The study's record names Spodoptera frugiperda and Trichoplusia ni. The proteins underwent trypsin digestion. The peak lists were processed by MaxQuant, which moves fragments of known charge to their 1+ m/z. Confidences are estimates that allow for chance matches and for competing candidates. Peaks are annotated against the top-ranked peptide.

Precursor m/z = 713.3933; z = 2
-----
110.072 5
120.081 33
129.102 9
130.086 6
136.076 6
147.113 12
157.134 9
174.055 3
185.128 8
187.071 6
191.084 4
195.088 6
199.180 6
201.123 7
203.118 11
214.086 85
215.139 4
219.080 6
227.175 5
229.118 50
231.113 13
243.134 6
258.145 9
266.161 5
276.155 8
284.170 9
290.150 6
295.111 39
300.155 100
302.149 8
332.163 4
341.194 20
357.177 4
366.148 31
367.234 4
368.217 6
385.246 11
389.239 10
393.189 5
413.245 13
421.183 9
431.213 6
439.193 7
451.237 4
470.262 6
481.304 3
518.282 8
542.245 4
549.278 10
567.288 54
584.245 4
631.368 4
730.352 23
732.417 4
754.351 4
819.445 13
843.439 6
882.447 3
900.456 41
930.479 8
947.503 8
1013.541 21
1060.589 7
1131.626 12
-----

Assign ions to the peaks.
147.11 is y1 +K; 284.17 is y2 +H; 341.19 is y3 +G; 567.29 is y5 +PE; 730.35 is y6 +Y; 843.44 is y7 +I; 900.46 is y8 +G; 1013.54 is y9 +L; 229.12 is b2 +ID; 300.16 is b3 +A; 129.10 is y1-18; 130.09 is y1-17; 266.16 is y2-18; 549.28 is y5-18; 882.45 is y8-18; 201.12 is a2; 157.13 is internal AL-28; 185.13 is internal AL; 187.07 is internal DA; 195.09 is internal GH; 199.18 is internal LL-28; 227.18 is internal LL; 421.18 is internal PEGH; 110.07 is imm. H; 136.08 is imm. Y

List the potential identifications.
IDALLGIYPEGHK
Match confidence: 99%

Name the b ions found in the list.
b2 and b3.